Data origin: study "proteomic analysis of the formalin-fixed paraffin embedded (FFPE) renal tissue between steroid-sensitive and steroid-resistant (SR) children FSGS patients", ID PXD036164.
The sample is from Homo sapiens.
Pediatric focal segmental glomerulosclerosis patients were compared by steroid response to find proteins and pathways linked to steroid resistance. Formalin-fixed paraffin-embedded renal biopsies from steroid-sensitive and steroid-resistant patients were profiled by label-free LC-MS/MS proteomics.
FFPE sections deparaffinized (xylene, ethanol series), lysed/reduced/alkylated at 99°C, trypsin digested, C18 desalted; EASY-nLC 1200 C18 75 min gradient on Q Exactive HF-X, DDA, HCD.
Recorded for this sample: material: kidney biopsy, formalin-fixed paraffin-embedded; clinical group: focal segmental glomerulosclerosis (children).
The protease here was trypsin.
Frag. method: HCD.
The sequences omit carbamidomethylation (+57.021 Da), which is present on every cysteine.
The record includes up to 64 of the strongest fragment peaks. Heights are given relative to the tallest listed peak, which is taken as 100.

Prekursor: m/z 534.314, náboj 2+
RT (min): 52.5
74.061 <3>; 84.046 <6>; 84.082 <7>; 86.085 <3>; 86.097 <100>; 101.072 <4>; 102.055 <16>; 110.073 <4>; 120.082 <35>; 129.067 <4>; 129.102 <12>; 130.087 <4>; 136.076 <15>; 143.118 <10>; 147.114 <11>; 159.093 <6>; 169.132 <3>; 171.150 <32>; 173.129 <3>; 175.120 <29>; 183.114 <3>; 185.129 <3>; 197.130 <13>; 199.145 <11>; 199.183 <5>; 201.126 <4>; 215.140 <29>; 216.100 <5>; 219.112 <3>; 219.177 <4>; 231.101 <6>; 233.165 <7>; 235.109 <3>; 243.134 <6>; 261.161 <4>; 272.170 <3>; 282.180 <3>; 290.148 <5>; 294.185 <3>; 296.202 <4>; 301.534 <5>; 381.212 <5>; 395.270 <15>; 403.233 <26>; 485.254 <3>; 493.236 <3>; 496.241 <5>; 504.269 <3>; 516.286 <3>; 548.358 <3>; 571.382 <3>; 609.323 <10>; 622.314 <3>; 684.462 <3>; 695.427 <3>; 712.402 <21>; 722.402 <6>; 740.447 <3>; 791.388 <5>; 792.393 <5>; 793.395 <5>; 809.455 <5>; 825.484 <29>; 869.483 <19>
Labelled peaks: y1 at 147.114, y2 at 294.185, y3 at 381.212, y4 at 496.241, y5 at 609.323, y6 at 722.402, y7 at 869.483, b2 at 199.145, y1-H2O at 129.102, y1-NH3 at 130.087, a2 at 171.150, immonium K-NH3 at 84.082, immonium L/I at 86.097, immonium F at 120.082
Match: VVFLIDSFK (almost certain)
Elemental formula: C53H82N10O13
Theoretical neutral mass: 1066.6063 Da
Share of listed intensity explained: 42%
Source protein: Steroid 17-alpha-hydroxylase/17,20 lyase (CYP17A1, P05093)
Residues: 482-490
Organism: Homo sapiens
Precursor neutral mass: 1066.613 Da
Order not shown by the fragments: none